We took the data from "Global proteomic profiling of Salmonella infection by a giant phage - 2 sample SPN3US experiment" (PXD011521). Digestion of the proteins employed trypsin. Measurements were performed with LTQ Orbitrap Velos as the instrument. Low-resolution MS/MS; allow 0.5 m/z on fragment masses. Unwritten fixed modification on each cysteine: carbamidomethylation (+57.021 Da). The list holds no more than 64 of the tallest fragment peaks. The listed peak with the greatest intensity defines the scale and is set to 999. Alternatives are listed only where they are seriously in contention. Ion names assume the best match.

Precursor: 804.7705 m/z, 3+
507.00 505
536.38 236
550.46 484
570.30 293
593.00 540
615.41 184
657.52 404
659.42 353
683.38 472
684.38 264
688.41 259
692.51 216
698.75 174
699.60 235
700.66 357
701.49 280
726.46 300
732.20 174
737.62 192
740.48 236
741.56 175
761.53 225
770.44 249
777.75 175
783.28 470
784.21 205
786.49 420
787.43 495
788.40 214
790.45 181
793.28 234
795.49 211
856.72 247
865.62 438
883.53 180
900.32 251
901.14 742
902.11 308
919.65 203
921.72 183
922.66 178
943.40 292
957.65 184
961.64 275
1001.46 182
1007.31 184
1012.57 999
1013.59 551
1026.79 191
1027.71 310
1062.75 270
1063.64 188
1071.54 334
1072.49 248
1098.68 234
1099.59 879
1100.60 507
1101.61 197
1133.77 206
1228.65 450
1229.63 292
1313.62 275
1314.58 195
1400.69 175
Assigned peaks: -
Best hit: no reliable match